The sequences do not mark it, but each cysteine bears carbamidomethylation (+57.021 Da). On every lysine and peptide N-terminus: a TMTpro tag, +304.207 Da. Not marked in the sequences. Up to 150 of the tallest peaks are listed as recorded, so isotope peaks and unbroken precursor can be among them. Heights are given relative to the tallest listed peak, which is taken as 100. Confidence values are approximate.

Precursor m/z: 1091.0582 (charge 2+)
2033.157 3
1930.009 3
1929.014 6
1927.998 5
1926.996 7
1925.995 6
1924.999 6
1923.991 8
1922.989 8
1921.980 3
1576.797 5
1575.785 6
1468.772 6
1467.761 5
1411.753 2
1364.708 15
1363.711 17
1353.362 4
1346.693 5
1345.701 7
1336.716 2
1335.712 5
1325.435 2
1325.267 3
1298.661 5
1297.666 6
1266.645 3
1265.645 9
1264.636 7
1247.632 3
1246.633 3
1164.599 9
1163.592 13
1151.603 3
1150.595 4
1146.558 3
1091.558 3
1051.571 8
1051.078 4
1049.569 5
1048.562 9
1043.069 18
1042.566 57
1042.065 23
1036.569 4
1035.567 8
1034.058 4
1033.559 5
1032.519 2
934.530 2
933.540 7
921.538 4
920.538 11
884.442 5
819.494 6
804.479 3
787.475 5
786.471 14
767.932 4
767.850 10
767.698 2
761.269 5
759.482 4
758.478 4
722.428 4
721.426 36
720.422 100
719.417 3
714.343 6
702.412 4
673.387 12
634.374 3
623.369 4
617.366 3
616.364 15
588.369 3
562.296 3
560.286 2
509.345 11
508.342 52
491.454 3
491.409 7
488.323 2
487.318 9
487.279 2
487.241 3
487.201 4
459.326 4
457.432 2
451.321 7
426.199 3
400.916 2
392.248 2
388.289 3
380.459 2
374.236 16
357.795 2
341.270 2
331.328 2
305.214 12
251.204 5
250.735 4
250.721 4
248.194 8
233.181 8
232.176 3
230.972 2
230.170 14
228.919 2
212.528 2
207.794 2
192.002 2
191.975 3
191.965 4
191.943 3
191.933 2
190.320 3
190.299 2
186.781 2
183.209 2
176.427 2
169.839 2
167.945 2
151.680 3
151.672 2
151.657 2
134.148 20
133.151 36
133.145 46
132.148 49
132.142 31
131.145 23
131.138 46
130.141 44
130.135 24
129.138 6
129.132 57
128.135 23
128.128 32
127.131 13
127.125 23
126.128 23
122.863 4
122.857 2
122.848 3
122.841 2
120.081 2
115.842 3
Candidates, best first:
#1 S(ph)LEGIFDDTVPDGK, probability 99%
Theoretical neutral mass: 2180.0899 Da
Precursor mass error: +5.5 ppm
Species: Mus musculus
Residues whose order the peaks leave open: S1-E3, G4-I5
Assigned peaks: 451.32 (y1 +K); 508.34 (y2 +G); 623.37 (y3 +D); 720.42 (y4 +P); 819.49 (y5 +V); 920.54 (y6 +T); 1035.57 (y7 +D); 1150.60 (y8 +D); 1297.67 (y9 +F); 1467.76 (y11 +GI); 714.34 (b3 +S(ph)LE); 884.44 (b5 +GI); 702.41 (y4-H2O); 487.32 (b2-H3PO4); 616.36 (b3-H3PO4); 673.39 (b4-H3PO4); 786.47 (b5-H3PO4); 933.54 (b6-H3PO4); 1048.56 (b7-H3PO4); 1163.59 (b8-H3PO4); 1264.64 (b9-H3PO4); 1363.71 (b10-H3PO4); 1575.79 (b12-H3PO4); 1042.07 (prec-H3PO4(2+)); 120.08 (F immonium); 305.21 (cleaved tag); 126.13 (reporter); 127.13 (reporter); 127.13 (reporter); 128.13 (reporter); 128.14 (reporter); 129.13 (reporter); 129.14 (reporter); 130.14 (reporter); 130.14 (reporter); 131.14 (reporter); 131.15 (reporter); 132.14 (reporter); 132.15 (reporter); 133.15 (reporter); 133.15 (reporter); 134.15 (reporter); 488.32 (b2-H3PO4 M+1); 509.35 (y2 M+1); 617.37 (b3-H3PO4 M+1); 721.43 (y4 M+1); 722.43 (y4 M+2); 787.48 (b5-H3PO4 M+1); 921.54 (y6 M+1); 1036.57 (y7 M+1); 1042.57 (prec-H3PO4(2+) M+1); 1043.07 (prec-H3PO4(2+) M+2); 1049.57 (b7-H3PO4 M+1); 1151.60 (y8 M+1); 1164.60 (b8-H3PO4 M+1); 1265.65 (b9-H3PO4 M+1); 1266.65 (b9-H3PO4 M+2); 1298.66 (y9 M+1); 1364.71 (b10-H3PO4 M+1); 1468.77 (y11 M+1); 1576.80 (b12-H3PO4 M+1)

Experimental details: The sample material stems from Mus musculus. Conditions of this sample: material: whole brain; time: postnatal day 21; extract: phosphopeptide immunoaffinity enrichment. Enzymatic digestion was performed using trypsin. The mass spectrometer used was Orbitrap Fusion, with HCD as the fragmentation method.